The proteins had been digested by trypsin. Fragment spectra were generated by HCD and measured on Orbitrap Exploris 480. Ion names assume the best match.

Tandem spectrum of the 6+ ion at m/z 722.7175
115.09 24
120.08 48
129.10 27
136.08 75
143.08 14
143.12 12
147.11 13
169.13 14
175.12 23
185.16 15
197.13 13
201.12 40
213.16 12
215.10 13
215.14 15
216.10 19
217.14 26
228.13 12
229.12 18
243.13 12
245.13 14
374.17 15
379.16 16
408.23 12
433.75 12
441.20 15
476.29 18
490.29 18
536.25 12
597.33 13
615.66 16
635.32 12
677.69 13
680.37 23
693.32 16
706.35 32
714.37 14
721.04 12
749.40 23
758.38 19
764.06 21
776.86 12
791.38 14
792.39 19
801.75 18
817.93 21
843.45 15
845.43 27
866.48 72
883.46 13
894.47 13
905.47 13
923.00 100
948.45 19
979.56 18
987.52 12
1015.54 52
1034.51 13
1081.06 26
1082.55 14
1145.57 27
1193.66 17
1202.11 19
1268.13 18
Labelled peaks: 175.12: y1+, 749.40: y14++, 817.93: y15++, 923.00: y17++, 615.66: y17+++, 1015.54: y19++, 1081.06: y20++, 721.04: y20+++, 1145.57: y21++, 764.06: y21+++, 1202.11: y22++, 801.75: y22+++, 845.43: y23+++, 143.08: b2+, 866.48: b9+, 433.75: b9++, 979.56: b10+, 490.29: b10++, 1193.66: b12+, 597.33: b12++, 115.09: a2+, 185.16: int IV-CO, 197.13: int IT-H2O, 201.12: int IS, 213.16: int IV, 215.10: int VD, 215.14: int IT, 216.10: int TN, 217.14: int IM-CO, 228.13: int NI, 229.12: int DI, 243.13: int LE, 245.13: int IM, 374.17: int MLE, 379.16: int TNY, 120.08: immonium F, 136.08: immonium Y
Candidate: AAGVRPISNIVDITNYIMLEMGQPLHAFDRDAIAGAVHVR
Reliability: 90%
Mods: none | Chemical formula: C191H308N56O55S2 | Precursor mass error: +3.4 ppm | Neutral mass: 4330.261 Da | Order not fixed by the main ion series: G3-N9, V11-D12, I13-I17, G22-Q23, P24-L25, A27-V39